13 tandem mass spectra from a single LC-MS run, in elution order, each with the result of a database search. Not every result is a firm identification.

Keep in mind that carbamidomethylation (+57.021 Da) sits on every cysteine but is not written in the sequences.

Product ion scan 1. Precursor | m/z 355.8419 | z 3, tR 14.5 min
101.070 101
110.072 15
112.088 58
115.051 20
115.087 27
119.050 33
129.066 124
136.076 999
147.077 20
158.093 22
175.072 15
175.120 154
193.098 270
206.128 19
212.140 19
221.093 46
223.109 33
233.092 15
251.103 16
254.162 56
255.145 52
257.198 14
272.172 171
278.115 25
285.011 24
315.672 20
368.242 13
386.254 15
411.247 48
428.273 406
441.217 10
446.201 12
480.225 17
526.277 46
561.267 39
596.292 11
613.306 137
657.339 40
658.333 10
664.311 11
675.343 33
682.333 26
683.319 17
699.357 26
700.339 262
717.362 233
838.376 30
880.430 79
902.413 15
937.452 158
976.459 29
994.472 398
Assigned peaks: 175.12 -> y1 +R, 272.17 -> y2 +P, 428.27 -> y3 +R, 315.67 -> y5²⁺ +SD, 717.36 -> y6 +S, 880.43 -> y7 +Y, 937.45 -> y8 +G, 994.47 -> y9 +G, 129.07 -> b2 +AG, 446.20 -> b9²⁺, 254.16 -> y2-H2O, 255.15 -> y2-NH3, 411.25 -> y3-NH3, 206.13 -> y3-NH3²⁺, 526.28 -> y4-NH3, 613.31 -> y5-NH3, 699.36 -> y6-H2O, 700.34 -> y6-NH3, 976.46 -> y9-H2O, 101.07 -> a2, 158.09 -> a3, 115.05 -> internal-GG, 147.08 -> internal-SS-CO, 175.07 -> internal-SS, 193.10 -> internal-GY-CO, 221.09 -> internal-GY, 223.11 -> internal-YS-CO, 233.09 -> internal-YS-H2O, 251.10 -> internal-YS, 278.12 -> internal-GGY, 112.09 -> imm. R-NH3, 136.08 -> imm. Y
Top candidate: AGGYSSDRPR
Assignment confidence: 99%
Molecular formula: C43H68N16O16

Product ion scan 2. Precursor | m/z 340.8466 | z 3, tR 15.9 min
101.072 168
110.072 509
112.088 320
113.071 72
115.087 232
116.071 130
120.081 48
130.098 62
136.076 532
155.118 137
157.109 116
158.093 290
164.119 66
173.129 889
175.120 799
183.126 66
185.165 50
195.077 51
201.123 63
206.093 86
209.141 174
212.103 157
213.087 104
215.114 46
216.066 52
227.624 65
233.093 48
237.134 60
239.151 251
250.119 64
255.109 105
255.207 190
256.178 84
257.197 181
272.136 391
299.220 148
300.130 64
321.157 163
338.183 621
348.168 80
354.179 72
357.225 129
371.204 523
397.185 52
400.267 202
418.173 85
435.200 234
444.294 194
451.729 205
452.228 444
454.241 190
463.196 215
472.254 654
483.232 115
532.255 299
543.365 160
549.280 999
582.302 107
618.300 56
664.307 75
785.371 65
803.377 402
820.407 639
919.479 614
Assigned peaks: 175.12 -> y1 +R, 338.18 -> y2 +Y, 452.23 -> y3 +N, 549.28 -> y4 +P, 664.31 -> y5 +D, 820.41 -> y6 +R, 919.48 -> y7 +V, 201.12 -> b2 +TV, 357.23 -> b3 +R, 472.25 -> b4 +D, 157.11 -> y1-H2O, 158.09 -> y1-NH3, 321.16 -> y2-NH3, 435.20 -> y3-NH3, 532.26 -> y4-NH3, 803.38 -> y6-NH3, 451.73 -> y7-NH3²⁺, 454.24 -> b4-H2O, 227.62 -> b4-H2O²⁺, 173.13 -> a2, 212.10 -> internal-PN, 213.09 -> internal-DP, 256.18 -> internal-VR, 272.14 -> internal-RD, 371.20 -> internal-VRD, 483.23 -> internal-RDPN, 112.09 -> imm. R-NH3, 136.08 -> imm. Y
Top candidate: TVRDPNYR
Assignment confidence: 99%
Molecular formula: C43H69N15O14

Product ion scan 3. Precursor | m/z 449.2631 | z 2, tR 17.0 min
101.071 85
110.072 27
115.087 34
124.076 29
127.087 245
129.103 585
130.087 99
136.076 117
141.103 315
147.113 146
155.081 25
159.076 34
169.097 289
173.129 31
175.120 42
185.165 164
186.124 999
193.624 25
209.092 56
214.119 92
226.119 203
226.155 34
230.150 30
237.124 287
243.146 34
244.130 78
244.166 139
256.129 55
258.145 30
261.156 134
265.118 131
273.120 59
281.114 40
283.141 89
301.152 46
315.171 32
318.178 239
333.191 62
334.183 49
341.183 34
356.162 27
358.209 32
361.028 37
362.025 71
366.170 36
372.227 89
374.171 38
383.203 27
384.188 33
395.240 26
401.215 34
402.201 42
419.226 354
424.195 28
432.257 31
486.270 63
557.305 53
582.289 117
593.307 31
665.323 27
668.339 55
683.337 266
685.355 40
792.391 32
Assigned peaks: 147.11 -> y1 +K, 244.17 -> y2 +P, 358.21 -> y3 +N, 486.27 -> y5 +GA, 557.31 -> y6 +A, 129.10 -> y1-H2O, 130.09 -> y1-NH3, 226.16 -> y2-H2O, 341.18 -> y3-NH3, 668.34 -> y7-NH3, 185.17 -> a2, 101.07 -> imm. Q
Top candidate: LVQAGANPK
Assignment confidence: 90%
Molecular formula: C39H68N12O12
Probably co-isolated: NVTYTGNK (2+, m/z 448.73): 214.12 -> b2, 261.16 -> y2, 318.18 -> y3, 419.23 -> y4, 582.29 -> y5, 683.34 -> y6

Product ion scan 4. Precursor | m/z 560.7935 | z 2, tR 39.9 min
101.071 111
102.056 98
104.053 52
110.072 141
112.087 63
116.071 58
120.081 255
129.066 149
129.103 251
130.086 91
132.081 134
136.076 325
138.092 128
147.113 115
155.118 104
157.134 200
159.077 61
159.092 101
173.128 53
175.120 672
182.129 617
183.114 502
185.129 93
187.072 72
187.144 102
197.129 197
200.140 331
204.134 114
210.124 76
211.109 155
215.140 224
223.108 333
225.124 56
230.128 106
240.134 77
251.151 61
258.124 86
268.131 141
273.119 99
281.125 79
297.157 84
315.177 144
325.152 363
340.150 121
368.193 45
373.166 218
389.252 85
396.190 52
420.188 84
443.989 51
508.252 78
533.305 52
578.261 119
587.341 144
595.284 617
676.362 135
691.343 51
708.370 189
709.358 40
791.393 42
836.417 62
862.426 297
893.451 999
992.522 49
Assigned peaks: 175.12 -> y1 +R, 508.25 -> y4 +AFD, 595.28 -> y5 +S, 708.37 -> y6 +I, 893.45 -> y9 +GGA, 992.52 -> y10 +V, 273.12 -> y2-NH3, 420.19 -> y3-NH3, 578.26 -> y5-NH3, 691.34 -> y6-NH3, 210.12 -> b2-H2O, 211.11 -> b2-NH3, 268.13 -> b3-NH3, 325.15 -> b4-NH3, 396.19 -> b5-NH3, 101.07 -> a1, 200.14 -> a2, 129.07 -> internal-GA, 157.13 -> internal-AI-CO, 159.08 -> internal-SA, 185.13 -> internal-AI, 112.09 -> imm. R-NH3, 120.08 -> imm. F
Top candidate: QVGGAISAFDR
Assignment confidence: 99%
Molecular formula: C48H77N15O16

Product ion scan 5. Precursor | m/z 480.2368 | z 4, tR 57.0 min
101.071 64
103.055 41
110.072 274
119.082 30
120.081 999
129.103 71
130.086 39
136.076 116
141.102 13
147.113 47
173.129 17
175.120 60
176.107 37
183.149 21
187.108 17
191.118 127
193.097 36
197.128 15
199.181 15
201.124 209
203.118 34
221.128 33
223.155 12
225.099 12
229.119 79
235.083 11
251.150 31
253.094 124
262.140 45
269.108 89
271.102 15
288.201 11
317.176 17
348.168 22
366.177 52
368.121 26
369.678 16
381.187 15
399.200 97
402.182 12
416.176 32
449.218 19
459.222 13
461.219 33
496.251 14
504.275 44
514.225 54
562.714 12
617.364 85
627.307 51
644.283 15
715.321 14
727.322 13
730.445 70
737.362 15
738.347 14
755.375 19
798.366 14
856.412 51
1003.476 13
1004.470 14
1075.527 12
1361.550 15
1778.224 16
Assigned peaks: 147.11 -> y1 +K, 262.14 -> y2 +D, 399.20 -> y3 +H, 514.23 -> y4 +D, 627.31 -> y5 +I, 755.38 -> y6 +Q, 856.41 -> y7 +T, 1003.48 -> y8 +F, 715.32 -> b6, 129.10 -> y1-H2O, 130.09 -> y1-NH3, 381.19 -> y3-H2O, 737.36 -> y6-H2O, 738.35 -> y6-NH3, 369.68 -> y6-NH3²⁺, 798.37 -> b7-H2O, 449.22 -> b8-H2O²⁺, 191.12 -> a2, 173.13 -> internal-TV-CO, 201.12 -> internal-TV, 223.16 -> internal-HL-CO, 225.10 -> internal-DH-CO, 229.12 -> internal-LD, 251.15 -> internal-HL, 253.09 -> internal-DH, 269.11 -> internal-MH, 366.18 -> internal-HLD, 368.12 -> internal-DHD, 416.18 -> internal-FMH, 101.07 -> imm. Q, 110.07 -> imm. H, 120.08 -> imm. F
Top candidate: AFMHLDTVFTQIDHDK
Assignment confidence: 99%
Molecular formula: C86H128N22O26S

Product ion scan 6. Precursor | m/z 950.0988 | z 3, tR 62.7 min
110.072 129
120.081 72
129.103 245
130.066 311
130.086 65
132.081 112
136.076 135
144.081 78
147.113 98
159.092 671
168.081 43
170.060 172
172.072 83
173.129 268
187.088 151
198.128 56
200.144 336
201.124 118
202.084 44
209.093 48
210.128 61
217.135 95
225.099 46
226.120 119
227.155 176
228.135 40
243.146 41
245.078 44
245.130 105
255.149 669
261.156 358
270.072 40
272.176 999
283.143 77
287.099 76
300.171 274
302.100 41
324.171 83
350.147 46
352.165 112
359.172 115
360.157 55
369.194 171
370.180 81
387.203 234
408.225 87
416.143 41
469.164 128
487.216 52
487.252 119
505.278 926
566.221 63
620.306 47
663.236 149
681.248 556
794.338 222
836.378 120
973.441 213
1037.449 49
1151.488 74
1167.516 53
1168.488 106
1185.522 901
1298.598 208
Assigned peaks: 147.11 -> y1 +K, 261.16 -> y2 +N, 408.23 -> y3 +F, 505.28 -> y4 +P, 620.31 -> y5 +D, 836.38 -> y7 +SE, 973.44 -> y8 +H, 487.22 -> y8²⁺, 1185.52 -> y10 +PD, 1298.60 -> y11 +L, 300.17 -> b2 +WL, 387.20 -> b3 +S, 129.10 -> y1-H2O, 130.09 -> y1-NH3, 243.15 -> y2-H2O, 1167.52 -> y10-H2O, 1168.49 -> y10-NH3, 369.19 -> b3-H2O, 272.18 -> a2, 172.07 -> internal-NG, 173.13 -> internal-LS-CO, 201.12 -> internal-LS, 202.08 -> internal-NS, 217.14 -> internal-PF-CO, 225.10 -> internal-HS, 228.14 -> internal-LN, 245.08 -> internal-DE, 245.13 -> internal-PF, 287.10 -> internal-NGD, 302.10 -> internal-GDE, 350.15 -> internal-PDH, 359.17 -> internal-PFN, 360.16 -> internal-DPF, 416.14 -> internal-NGDE, 566.22 -> internal-PDHSE, 681.25 -> internal-PDHSED, 110.07 -> imm. H, 120.08 -> imm. F, 136.08 -> imm. Y, 159.09 -> imm. W
Top candidate: WLSLNGDEYDNSGVLPDHSEDPFNK
Assignment confidence: 90%
Molecular formula: C125H178N32O45

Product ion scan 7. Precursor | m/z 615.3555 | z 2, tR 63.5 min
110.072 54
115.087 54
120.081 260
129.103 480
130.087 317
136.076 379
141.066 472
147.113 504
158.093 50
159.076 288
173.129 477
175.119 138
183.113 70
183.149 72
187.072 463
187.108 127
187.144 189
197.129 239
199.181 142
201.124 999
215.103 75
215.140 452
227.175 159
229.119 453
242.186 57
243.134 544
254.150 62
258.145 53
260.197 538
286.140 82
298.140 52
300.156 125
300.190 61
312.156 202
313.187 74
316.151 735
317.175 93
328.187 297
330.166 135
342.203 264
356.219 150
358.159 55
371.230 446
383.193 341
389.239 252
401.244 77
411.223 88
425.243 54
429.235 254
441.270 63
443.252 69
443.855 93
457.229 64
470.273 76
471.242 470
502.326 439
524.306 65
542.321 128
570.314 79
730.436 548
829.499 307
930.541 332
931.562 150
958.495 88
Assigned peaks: 147.11 -> y1 +K, 260.20 -> y2 +I, 389.24 -> y3 +E, 502.33 -> y4 +L, 730.44 -> y6 +DI, 829.50 -> y7 +V, 187.07 -> b2 +AD, 300.16 -> b3 +I, 129.10 -> y1-H2O, 130.09 -> y1-NH3, 242.19 -> y2-H2O, 371.23 -> y3-H2O, 383.19 -> b4-H2O, 159.08 -> a2, 298.14 -> internal-TVD-H2O, 312.16 -> internal-DIT-H2O, 316.15 -> internal-TVD, 328.19 -> internal-VDI, 330.17 -> internal-DIT, 342.20 -> internal-DIL, 356.22 -> internal-ILE, 429.24 -> internal-DITV, 441.27 -> internal-VDIL, 471.24 -> internal-DILE
Top candidate: ADITVDILEIK
Assignment confidence: 99%
Molecular formula: C55H96N12O19

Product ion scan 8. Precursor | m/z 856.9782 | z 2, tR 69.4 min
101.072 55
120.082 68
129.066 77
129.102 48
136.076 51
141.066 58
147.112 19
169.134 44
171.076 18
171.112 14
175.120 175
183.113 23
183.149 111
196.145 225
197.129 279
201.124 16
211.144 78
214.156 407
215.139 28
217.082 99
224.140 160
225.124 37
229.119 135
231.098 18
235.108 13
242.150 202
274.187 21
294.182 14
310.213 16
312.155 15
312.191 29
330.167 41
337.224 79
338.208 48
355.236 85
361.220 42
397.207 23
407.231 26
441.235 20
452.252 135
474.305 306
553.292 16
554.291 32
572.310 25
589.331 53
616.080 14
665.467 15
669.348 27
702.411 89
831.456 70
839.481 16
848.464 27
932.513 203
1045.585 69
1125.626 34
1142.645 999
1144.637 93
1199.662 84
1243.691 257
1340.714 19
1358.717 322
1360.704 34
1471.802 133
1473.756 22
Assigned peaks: 175.12 -> y1 +R, 274.19 -> y2 +V, 361.22 -> y3 +S, 474.31 -> y4 +L, 589.33 -> y5 +D, 702.41 -> y6 +L, 831.46 -> y7 +E, 932.51 -> y8 +T, 1045.59 -> y9 +I, 1142.65 -> y10 +P, 1243.69 -> y11 +T, 1358.72 -> y12 +D, 1471.80 -> y13 +L, 242.15 -> b2 +QL, 355.24 -> b3 +L, 572.31 -> y5-NH3, 407.23 -> y7-H2O²⁺, 1125.63 -> y10-NH3, 1340.71 -> y12-H2O, 224.14 -> b2-H2O, 225.12 -> b2-NH3, 337.22 -> b3-H2O, 338.21 -> b3-NH3, 452.25 -> b4-H2O, 553.29 -> b5-H2O, 554.29 -> b5-NH3, 101.07 -> a1, 214.16 -> a2, 848.46 -> prec-NH3²⁺, 183.11 -> internal-LS-H2O, 183.15 -> internal-PI-CO, 197.13 -> internal-IT-H2O, 201.12 -> internal-LS, 211.14 -> internal-PI, 215.14 -> internal-IT, 217.08 -> internal-DT, 229.12 -> internal-LD, 231.10 -> internal-TE, 294.18 -> internal-TPI-H2O, 312.16 -> internal-LDT-H2O, 312.19 -> internal-TPI, 330.17 -> internal-LDT, 441.24 -> internal-PITE, 669.35 -> internal-PITELD
Top candidate: QLLDTPITELDLSVR
Assignment confidence: 99%
Molecular formula: C75H129N19O26

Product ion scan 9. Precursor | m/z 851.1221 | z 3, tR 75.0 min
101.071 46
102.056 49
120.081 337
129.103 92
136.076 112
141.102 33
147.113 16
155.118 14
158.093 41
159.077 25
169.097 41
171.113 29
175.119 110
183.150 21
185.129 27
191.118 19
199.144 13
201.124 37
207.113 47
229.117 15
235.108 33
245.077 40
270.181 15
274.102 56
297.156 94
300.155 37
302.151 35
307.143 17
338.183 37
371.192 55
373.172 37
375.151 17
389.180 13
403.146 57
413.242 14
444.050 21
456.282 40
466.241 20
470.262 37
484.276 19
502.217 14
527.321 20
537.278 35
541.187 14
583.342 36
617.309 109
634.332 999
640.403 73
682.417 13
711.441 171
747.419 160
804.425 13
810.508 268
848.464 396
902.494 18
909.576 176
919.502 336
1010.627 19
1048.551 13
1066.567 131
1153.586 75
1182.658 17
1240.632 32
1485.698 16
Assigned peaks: 175.12 -> y1 +R, 338.18 -> y2 +Y, 466.24 -> y3 +Q, 537.28 -> y4 +A, 634.33 -> y5 +P, 747.42 -> y6 +L, 848.46 -> y7 +T, 919.50 -> y8 +A, 1066.57 -> y9 +F, 1240.63 -> y11 +SS, 456.28 -> b4, 527.32 -> b5 +A, 640.40 -> b6 +L, 711.44 -> b7 +A, 810.51 -> b8 +V, 909.58 -> b9 +V, 1010.63 -> b10 +T, 158.09 -> y1-NH3, 617.31 -> y5-NH3, 141.10 -> internal-PA-CO, 159.08 -> internal-TG, 169.10 -> internal-PA, 171.11 -> internal-AV, 185.13 -> internal-AL, 199.14 -> internal-VV, 201.12 -> internal-VT, 207.11 -> internal-SF-CO, 229.12 -> internal-LD, 235.11 -> internal-SF, 245.08 -> internal-DE, 270.18 -> internal-AVV, 274.10 -> internal-TGD, 297.16 -> internal-PAQ, 300.16 -> internal-LDA, 371.19 -> internal-DALA, 373.17 -> internal-VTGD, 403.15 -> internal-TGDE, 413.24 -> internal-LDAL, 101.07 -> imm. Q, 102.06 -> imm. E, 120.08 -> imm. F, 136.08 -> imm. Y
Top candidate: KVLDALAVVTGDESSFATLPAQYR
Assignment confidence: 99%
Molecular formula: C114H183N29O37

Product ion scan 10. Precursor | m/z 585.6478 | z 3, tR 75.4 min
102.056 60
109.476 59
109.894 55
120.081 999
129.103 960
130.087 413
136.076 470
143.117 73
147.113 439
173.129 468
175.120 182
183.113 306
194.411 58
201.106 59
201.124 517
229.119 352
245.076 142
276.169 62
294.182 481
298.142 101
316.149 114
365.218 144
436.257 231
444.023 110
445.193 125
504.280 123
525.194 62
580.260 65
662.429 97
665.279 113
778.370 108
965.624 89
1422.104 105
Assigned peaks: 147.11 -> y1 +K, 294.18 -> y2 +F, 365.22 -> y3 +A, 183.11 -> y3²⁺, 436.26 -> y4 +A, 662.43 -> y6 +II, 229.12 -> b2 +LD, 316.15 -> b3 +S, 129.10 -> y1-H2O, 130.09 -> y1-NH3, 276.17 -> y2-H2O, 298.14 -> b3-H2O, 201.12 -> a2, 245.08 -> internal-DE, 445.19 -> internal-SIDE, 102.06 -> imm. E, 120.08 -> imm. F, 136.08 -> imm. Y
Top candidate: LDSIDEYKEIIAAFK
Assignment confidence: 99%
Molecular formula: C81H127N17O26

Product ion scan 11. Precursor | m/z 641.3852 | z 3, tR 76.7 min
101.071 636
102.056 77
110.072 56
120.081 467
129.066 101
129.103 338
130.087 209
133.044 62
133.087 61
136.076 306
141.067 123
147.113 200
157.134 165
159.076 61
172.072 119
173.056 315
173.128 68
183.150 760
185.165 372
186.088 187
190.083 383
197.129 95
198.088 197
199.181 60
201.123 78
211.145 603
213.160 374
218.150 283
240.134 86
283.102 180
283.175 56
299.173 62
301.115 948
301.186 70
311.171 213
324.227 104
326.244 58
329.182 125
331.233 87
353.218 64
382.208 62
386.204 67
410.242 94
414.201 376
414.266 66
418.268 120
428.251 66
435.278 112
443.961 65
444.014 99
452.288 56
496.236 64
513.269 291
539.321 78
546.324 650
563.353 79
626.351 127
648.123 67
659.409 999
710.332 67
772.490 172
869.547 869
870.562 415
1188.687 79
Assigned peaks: 147.11 -> y1 +K, 218.15 -> y2 +A, 331.23 -> y3 +L, 418.27 -> y4 +S, 546.32 -> y6 +GA, 659.41 -> y7 +I, 772.49 -> y8 +L, 869.55 -> y9 +P, 435.28 -> y9²⁺, 173.06 -> b2 +DG, 301.12 -> b3 +Q, 414.20 -> b4 +I, 513.27 -> b5 +V, 626.35 -> b6 +I, 129.10 -> y1-H2O, 130.09 -> y1-NH3, 201.12 -> y2-NH3, 283.10 -> b3-H2O, 496.24 -> b5-NH3, 386.20 -> a4, 129.07 -> internal-GA, 141.07 -> internal-GT-H2O, 159.08 -> internal-GT, 183.15 -> internal-LP-CO, 185.17 -> internal-IV-CO, 186.09 -> internal-GQ, 211.15 -> internal-LP, 213.16 -> internal-IV, 299.17 -> internal-GQI, 324.23 -> internal-LPL, 326.24 -> internal-IVI, 329.18 -> internal-GTGL, 452.29 -> internal-PLIGA, 539.32 -> internal-PLIGAS, 101.07 -> imm. Q
Top candidate: DGQIVIVGTGLPLIGASLAK
Assignment confidence: 99%
Molecular formula: C87H152N22O26

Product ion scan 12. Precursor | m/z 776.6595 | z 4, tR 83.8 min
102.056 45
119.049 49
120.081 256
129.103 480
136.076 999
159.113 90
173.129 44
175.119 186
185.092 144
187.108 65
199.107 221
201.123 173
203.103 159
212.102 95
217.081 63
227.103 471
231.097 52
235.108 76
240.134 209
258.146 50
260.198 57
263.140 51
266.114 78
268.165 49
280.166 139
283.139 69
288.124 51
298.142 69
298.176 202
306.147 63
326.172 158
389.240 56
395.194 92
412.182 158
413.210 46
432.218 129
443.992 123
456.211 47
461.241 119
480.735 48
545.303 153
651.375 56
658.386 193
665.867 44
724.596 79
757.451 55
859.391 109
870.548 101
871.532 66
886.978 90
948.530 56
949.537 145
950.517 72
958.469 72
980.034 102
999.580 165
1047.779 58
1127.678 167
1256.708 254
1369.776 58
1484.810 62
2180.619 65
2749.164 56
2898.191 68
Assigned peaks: 175.12 -> y1 +R, 432.22 -> y3 +QE, 545.30 -> y4 +I, 658.39 -> y5 +L, 757.45 -> y6 +V, 870.55 -> y7 +L, 999.58 -> y8 +E, 1127.68 -> y9 +K, 1256.71 -> y10 +E, 1484.81 -> y12 +DI, 231.10 -> b2 +TE, 288.12 -> b3 +G, 203.10 -> a2, 326.17 -> internal-VPE, 102.06 -> imm. E, 120.08 -> imm. F
Top candidate: TEGFTVSVPEVSVTDADIEKELVLIQER
Assignment confidence: 90%
Molecular formula: C136H223N33O49

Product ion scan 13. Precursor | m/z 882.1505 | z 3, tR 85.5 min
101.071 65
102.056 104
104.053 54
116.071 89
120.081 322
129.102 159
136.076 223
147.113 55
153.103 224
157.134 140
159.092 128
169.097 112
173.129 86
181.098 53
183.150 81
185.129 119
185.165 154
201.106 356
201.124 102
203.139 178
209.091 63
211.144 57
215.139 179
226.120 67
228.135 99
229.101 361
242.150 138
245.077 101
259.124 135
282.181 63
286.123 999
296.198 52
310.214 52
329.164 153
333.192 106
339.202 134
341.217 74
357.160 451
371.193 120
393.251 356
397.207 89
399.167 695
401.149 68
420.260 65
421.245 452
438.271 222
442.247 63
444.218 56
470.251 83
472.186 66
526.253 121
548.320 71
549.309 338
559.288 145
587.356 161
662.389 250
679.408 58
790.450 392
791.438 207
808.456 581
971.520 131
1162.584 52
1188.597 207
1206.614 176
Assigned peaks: 147.11 -> y1 +K, 333.19 -> y2 +W, 971.52 -> y8, 201.12 -> b2 +LS, 1162.58 -> b10, 129.10 -> y1-H2O, 296.20 -> b3-H2O, 173.13 -> a2, 102.06 -> imm. E, 120.08 -> imm. F, 159.09 -> imm. W
Top candidate: LSITFDENKNIALITPALDEIWK
Assignment confidence: 60%

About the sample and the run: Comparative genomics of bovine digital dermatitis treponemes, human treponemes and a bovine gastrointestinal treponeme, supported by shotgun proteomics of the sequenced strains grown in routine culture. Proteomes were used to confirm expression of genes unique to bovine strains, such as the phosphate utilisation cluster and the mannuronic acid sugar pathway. The sample: material: cell pellet. Digestion was done with trypsin. The experiment used Q Exactive as its mass spectrometer.